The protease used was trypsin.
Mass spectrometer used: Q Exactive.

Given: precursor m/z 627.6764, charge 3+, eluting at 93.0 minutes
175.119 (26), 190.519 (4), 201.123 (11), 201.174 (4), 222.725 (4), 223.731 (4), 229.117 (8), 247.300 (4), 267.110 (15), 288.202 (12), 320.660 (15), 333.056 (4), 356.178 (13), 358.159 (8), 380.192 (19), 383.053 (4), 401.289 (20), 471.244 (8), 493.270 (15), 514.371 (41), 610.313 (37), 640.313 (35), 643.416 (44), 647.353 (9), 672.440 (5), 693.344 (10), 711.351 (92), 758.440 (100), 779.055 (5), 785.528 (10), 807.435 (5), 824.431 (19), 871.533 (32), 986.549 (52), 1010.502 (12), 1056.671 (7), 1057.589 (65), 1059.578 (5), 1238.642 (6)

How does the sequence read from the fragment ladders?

The precursor, m/z 627.6764 with charge state 3+, has neutral mass 1880.007 Da.

Series: y; read from: C-terminus; start: water plus a proton (19.018):
y1 175.119: +156.101 = R
y2 288.202: +113.083 = L/I
y3 401.289: +113.087 = L/I
y4 514.371: +113.082 = L/I
y5 643.416: +129.045 = E
y6 758.440: +115.024 = D
y7 871.533: +113.093 = L/I
y8 986.549: +115.016 = D
y9 1057.589: +71.040 = A
Final y -> MH+: 823.43 = a stretch of undetermined residues

b ladder (N-terminus first), start = proton (1.007):
b2 267.110: +266.103 = a gap (could be E + H, in either order)
b3 380.192: +113.082 = L/I
b4 493.270: +113.078 = L/I
b5 640.313: +147.043 = M(+15.99)
b6 711.351: +71.038 = A
b7 824.431: +113.080 = L/I
b? 1010.502: +186.071 = a gap (could be W, or A + D, or E + G, in either order)

That gives {266.103}LLM[Oxidation]ALADLDELLLR; these steps do not settle the rest. Any L could be I.

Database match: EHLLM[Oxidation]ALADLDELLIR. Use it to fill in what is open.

EH weighs 266.102, for the gap of 266.103.
Peptide mass: 1880.008 Da (calculated).

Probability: 98%
Peak annotations: 758.440 y6; 711.351 b6; 1057.589 y9; 986.549 y8; 643.416 y5; 514.371 y4; 640.313 b5; 871.533 y7; 175.119 y1; 401.289 y3; 824.431 b7; 380.192 b3; 267.110 b2; 493.270 b4; 320.660 b5^2; 356.178 b6^2; 1010.502 b9; 288.202 y2; 201.123 DL-CO internal; 693.344 b6-H2O; 647.353 b6-CH4SO; 358.159 LDE internal; 471.244 LDEL internal; 229.117 DL internal; 1059.578 b10-CH4SO